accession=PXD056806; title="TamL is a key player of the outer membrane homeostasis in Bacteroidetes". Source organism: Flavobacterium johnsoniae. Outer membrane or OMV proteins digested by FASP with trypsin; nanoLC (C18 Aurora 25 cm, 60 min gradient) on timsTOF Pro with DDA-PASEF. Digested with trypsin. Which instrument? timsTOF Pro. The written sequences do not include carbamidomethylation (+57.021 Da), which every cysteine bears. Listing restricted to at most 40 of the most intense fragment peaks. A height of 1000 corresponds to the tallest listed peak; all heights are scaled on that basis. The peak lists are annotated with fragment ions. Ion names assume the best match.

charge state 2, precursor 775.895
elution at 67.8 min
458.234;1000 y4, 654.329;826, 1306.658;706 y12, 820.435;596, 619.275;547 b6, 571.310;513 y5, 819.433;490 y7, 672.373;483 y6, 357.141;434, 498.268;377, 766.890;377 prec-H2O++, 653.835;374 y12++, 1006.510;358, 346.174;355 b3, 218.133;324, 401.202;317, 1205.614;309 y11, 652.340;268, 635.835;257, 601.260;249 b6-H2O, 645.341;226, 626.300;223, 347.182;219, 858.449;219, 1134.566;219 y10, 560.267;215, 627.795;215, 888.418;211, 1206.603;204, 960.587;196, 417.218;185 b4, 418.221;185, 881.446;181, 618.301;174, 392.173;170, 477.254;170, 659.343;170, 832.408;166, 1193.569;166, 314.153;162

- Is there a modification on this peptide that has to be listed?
  Nope.

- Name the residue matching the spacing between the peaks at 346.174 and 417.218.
  Peak-to-peak difference 71.044; matches alanine (A), residue mass 71.037.

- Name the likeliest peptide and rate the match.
    MITASDIFTISSHK [0.99]

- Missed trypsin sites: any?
  Missed sites: 0.

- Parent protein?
  Acyl-protein synthetase, LuxE (SAMN05444388_11170, A0A1M5TCK5), residues 1 to 14.

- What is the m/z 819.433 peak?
  m/z 819.433 is due to y7, that is, the last 7 residues (FTISSHK), charge 1+.